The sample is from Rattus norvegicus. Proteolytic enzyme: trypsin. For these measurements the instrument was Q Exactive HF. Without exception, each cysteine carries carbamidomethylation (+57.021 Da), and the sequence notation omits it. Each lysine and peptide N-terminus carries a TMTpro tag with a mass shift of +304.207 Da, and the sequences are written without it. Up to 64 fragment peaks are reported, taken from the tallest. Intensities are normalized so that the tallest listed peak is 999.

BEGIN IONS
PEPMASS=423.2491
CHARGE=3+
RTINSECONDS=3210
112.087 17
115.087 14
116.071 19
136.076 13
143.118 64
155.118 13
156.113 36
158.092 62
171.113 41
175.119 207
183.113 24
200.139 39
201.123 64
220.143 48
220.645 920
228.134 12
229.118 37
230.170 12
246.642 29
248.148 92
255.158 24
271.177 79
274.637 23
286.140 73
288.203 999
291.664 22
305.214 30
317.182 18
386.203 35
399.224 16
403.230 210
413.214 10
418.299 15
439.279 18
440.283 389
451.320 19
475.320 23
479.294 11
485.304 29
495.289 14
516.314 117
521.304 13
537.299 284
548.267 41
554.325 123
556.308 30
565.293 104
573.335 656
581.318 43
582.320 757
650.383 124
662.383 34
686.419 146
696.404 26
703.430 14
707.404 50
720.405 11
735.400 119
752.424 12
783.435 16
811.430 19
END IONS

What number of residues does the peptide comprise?
It contains 8 residues.

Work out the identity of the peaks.
175.119 y1, 288.203 y2, 403.230 y3, 516.314 y4, 573.335 y5, 686.419 y6, 582.320 b2, 752.424 b4, 158.092 y1-NH3, 271.177 y2-NH3, 386.203 y3-NH3, 556.308 y5-NH3, 783.435 y7-NH3, 565.293 b2-NH3, 735.400 b4-NH3, 440.283 a1, 554.325 a2, 143.118 int. LG-CO, 171.113 int. LG, 200.139 int. NL-CO, 201.123 int. LD-CO, 228.134 int. NL, 229.118 int. LD, 286.140 int. GLD, 399.224 int. LGLD, 112.087 Imm-R-NH3, 136.076 Imm-Y, 305.214 intact tag

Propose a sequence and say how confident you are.
1) YNLGLDLR (prob. 99%)

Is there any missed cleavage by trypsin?
Count: 0.

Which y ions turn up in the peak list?
y1, y2, y3, y4, y5 and y6.

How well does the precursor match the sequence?
Calculated m/z: 423.2492; error: -0.2 ppm.

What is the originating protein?
Glutamate dehydrogenase 1, mitochondrial (Glud1, P10860), residues 528 to 535; it is shared, with other genes numbering 1.